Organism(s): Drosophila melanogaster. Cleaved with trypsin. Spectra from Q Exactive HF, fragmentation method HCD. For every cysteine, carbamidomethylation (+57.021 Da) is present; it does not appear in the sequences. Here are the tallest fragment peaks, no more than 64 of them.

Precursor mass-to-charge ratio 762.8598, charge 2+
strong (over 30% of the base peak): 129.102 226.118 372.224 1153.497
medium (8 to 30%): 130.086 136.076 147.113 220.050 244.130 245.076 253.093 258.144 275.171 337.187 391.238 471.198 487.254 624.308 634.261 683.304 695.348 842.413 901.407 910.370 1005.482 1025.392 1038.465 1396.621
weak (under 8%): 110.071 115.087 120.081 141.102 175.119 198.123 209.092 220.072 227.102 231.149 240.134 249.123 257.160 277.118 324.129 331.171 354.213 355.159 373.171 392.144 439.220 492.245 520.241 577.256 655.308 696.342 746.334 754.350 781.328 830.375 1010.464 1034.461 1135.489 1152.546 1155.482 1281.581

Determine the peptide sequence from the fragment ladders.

The precursor at m/z 762.8598 with charge 2+ has a neutral mass of 1523.705 Da.

y ladder as read from the C-terminus, with water plus a proton (19.018) as the base:
y1 147.113: +128.095 = K
y2 275.171: +128.058 = Q
y3 372.224: +97.053 = P
y4 487.254: +115.030 = D
y5 624.308: +137.054 = H
y6 695.348: +71.040 = A
y7 842.413: +147.065 = F
y8 1005.482: +163.069 = Y
y9 1152.546: +147.064 = F
y10 1281.581: +129.035 = E
y11 1396.621: +115.040 = D
Intact peptide (MH+) less the final y ion: 128.09 = K

b series, N-terminal residue first, counted from a proton (1.007):
b2 244.130: +243.123 = a gap that fits D + K, or R + S (order open)
b3 373.171: +129.041 = E
b4 520.241: +147.070 = F
b5 683.304: +163.063 = Y
b6 830.375: +147.071 = F
b7 901.407: +71.032 = A
b8 1038.465: +137.058 = H
b9 1153.497: +115.032 = D
Going from the last b ion to the whole peptide (MH+ minus water): 353.20 = a gap of unknown composition

The matched peptide is KDEFYFAHDPQK, calculated mass 1523.704 Da.

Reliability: near certain, 99%
Annotation: 372.224 (y3+), 226.118 (b2-H2O+), 1153.497 (b9+), 129.102 (y1-H2O+), 244.130 (b2+), 136.076 (Y immonium), 842.413 (y7+), 147.113 (y1+), 1005.482 (y8+), 695.348 (y6+), 487.254 (y4+), 253.093 (int HD), 258.144 (y2-NH3+), 624.308 (y5+), 901.407 (b7+), 471.198 (int FAHD), 1038.465 (b8+), 683.304 (b5+), 1396.621 (y11+), 130.086 (y1-NH3+), 245.076 (int DE), 275.171 (y2+), 120.081 (F immonium), 1152.546 (y9+), 324.129 (int AHD), 392.144 (int DEF), 110.071 (H immonium), 655.308 (a5+), 577.256 (b9++), 373.171 (b3+), 1135.489 (b9-H2O+), 249.123 (int EF-CO), 1281.581 (y10+), 257.160 (y2-H2O+), 354.213 (y3-H2O+), 830.375 (b6+), 754.350 (precursor-NH3++), 227.102 (b2-NH3+), 355.159 (b3-H2O+), 520.241 (b4+), 277.118 (int EF), 492.245 (a4+)